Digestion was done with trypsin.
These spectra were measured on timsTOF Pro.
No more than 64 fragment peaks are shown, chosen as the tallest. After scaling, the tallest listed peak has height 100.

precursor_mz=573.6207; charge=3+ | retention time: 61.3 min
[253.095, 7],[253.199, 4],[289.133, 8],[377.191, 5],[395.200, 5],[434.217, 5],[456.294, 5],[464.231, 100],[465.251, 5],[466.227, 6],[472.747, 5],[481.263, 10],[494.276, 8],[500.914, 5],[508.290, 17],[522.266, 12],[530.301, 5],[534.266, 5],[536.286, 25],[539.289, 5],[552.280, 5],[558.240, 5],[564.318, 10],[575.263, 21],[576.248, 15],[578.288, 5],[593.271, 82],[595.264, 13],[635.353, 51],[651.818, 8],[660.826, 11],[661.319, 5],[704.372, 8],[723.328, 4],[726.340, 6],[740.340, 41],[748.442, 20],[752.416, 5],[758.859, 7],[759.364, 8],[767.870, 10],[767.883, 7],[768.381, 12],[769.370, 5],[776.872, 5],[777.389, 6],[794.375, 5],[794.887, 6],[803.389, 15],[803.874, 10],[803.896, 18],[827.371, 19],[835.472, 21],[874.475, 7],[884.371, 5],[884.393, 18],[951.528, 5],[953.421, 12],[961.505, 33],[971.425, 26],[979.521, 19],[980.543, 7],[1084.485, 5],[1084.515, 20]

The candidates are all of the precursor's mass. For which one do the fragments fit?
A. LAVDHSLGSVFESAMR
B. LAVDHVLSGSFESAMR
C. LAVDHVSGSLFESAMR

LAVDHVLSGSFESAMR (B). The number of matched b and y ions is 9 for A, 16 for B and 11 for C.

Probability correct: 99%
Labelled peaks: y3 = 377.191, y4 = 464.231, y5 = 593.271, y6 = 740.340, y7 = 827.371, y8 = 884.393, y9 = 971.425, y10 = 1084.515, y12^2 = 660.826, y14^2 = 767.870, y15^2 = 803.389, b5 = 536.286, b6 = 635.353, b7 = 748.442, b8 = 835.472, b10 = 979.521, y2-NH3 = 289.133, y5-H2O = 575.263, y5-NH3 = 576.248, y9-H2O = 953.421, y12-H2O^2 = 651.818, y14-H2O^2 = 758.859, y14-NH3^2 = 759.364, y15-H2O^2 = 794.375, b9-H2O = 874.475, b10-H2O = 961.505, b10-H2O^2 = 481.263, a5 = 508.290, a10 = 951.528, int. DH = 253.095, y15^2 isotope = 803.896